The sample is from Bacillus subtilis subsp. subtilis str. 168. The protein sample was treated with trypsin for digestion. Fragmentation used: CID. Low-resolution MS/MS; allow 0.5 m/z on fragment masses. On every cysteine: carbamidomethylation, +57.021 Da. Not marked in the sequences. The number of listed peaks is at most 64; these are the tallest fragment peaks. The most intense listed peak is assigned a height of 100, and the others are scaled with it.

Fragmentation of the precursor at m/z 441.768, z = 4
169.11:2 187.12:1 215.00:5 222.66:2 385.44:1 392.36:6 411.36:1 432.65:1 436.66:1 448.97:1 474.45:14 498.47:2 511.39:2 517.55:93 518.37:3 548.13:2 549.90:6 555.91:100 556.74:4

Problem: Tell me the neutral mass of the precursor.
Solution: A neutral mass of 1763.043 Da follows from (m/z − 1.00728) × 4.

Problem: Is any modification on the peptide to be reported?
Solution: No, none to report.

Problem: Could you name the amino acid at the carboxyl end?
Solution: It is arginine (R).

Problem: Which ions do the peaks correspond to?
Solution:
  215.00 b2+
  392.36 y6++
  474.45 y12+++
  498.47 y8++
  517.55 y13+++
  555.91 y14+++

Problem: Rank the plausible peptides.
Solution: VDELGRVVIPIELRR, almost certain

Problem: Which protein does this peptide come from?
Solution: Transition state regulatory protein AbrB (abrB, P08874), residues 12 to 26.

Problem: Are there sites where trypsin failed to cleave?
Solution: The chain stayed uncut after R6 and R14, which makes 2.